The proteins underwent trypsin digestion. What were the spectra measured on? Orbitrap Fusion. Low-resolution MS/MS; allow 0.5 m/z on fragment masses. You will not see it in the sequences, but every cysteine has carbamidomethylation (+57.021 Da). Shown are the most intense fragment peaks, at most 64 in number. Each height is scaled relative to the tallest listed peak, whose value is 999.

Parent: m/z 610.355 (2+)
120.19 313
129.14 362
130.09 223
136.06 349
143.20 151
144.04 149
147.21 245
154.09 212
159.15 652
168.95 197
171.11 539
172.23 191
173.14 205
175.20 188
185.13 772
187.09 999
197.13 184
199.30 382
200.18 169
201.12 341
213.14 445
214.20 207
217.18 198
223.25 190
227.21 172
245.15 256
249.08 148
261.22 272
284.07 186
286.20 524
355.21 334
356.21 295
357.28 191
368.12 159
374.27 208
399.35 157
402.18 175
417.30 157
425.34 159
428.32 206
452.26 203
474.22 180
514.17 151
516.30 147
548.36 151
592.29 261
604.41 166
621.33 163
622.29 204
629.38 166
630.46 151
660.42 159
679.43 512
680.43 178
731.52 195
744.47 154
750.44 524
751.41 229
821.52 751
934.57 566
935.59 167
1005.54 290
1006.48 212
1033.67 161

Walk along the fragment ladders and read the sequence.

In neutral form, the 2+ precursor at m/z 610.355 has a mass of 1218.695 Da.

Reading from the C-terminal end, the y series starts at water plus a proton (19.018):
y1 147.21: +128.19 = K/Q
y? 261.22: +114.01 = a mass that would fit N, or G + G
y? 374.27: +113.05 = L/I
y? 622.29: +248.02 = maybe F + T, or M(+15.99) + T; order not shown
y? 679.43: +57.14 = G
y? 750.44: +71.01 = A
y? 821.52: +71.08 = A
y? 934.57: +113.05 = L/I
y? 1033.67: +99.10 = V
Subtracting the last y ion from MH+: 186.03 = maybe W, or A + D, or E + G, or S + V; order not shown

b series from the N-terminal end, starting value H+ (1.007):
b? 187.09: +186.08 = maybe W, or A + D, or E + G, or S + V; order not shown
b? 286.20: +99.11 = V
b? 399.35: +113.15 = L/I

These singly charged ions give only part of the sequence: <gap 186.08>VLAAG<gap 248.02>L<gap 114.01>(K/Q). Each L may be isoleucine.

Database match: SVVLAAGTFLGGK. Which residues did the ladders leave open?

186.08 Da is SV, whose residues add up to 186.100.
248.02 Da is TF, whose residues add up to 248.116.
114.01 Da is GG, whose residues add up to 114.043.
Whole peptide: calculated 1218.697 Da, measured 1218.695.

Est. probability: 99%
Assignments:
- 120.19: imm(F)
- 129.14: y1-H2O
- 147.21: y1
- 159.15: a2
- 187.09: b2
- 261.22: y3
- 286.20: b3
- 374.27: y4
- 399.35: b4
- 452.26: b5-H2O
- 604.41: y6-H2O
- 622.29: y6
- 679.43: y7
- 680.43: y7 13C
- 750.44: y8
- 751.41: y8 13C
- 821.52: y9
- 934.57: y10
- 935.59: y10 13C
- 1033.67: y11